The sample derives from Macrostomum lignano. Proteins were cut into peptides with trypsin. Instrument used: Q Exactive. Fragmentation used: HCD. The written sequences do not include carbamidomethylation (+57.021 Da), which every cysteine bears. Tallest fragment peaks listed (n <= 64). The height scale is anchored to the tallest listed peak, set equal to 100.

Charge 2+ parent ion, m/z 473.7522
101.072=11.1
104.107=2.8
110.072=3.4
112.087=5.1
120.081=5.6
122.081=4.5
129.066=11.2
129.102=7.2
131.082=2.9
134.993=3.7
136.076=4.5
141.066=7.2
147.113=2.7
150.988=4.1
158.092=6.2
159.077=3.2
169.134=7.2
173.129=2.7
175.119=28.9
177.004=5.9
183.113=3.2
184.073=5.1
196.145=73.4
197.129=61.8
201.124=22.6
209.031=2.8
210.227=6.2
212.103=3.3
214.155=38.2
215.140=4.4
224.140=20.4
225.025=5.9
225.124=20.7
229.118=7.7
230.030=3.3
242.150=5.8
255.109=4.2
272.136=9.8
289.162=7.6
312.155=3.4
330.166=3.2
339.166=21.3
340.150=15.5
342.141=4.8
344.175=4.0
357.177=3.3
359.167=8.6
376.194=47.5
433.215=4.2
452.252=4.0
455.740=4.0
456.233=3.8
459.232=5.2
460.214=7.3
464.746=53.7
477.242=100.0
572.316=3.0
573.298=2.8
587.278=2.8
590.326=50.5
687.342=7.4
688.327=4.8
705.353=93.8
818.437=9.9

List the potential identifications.
1) QLDLTSNR - 0.99

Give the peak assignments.
175.119 y1; 289.162 y2; 376.194 y3; 477.242 y4; 590.326 y5; 705.353 y6; 818.437 y7; 242.150 b2; 357.177 b3; 158.092 y1-NH3; 272.136 y2-NH3; 359.167 y3-NH3; 459.232 y4-H2O; 460.214 y4-NH3; 572.316 y5-H2O; 573.298 y5-NH3; 687.342 y6-H2O; 688.327 y6-NH3; 344.175 y6-H2O++; 224.140 b2-H2O; 225.124 b2-NH3; 339.166 b3-H2O; 340.150 b3-NH3; 452.252 b4-H2O; 101.072 a1; 214.155 a2; 464.746 precursor-H2O++; 197.129 LT-H2O internal; 201.124 LD-CO internal; 215.140 LT internal; 229.118 LD internal; 312.155 DLT-H2O internal; 330.166 DLT internal; 112.087 immonium R-NH3

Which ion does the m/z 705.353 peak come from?
For m/z 705.353, the assignment is y6: the last 6 residues (DLTSNR), charge 1+.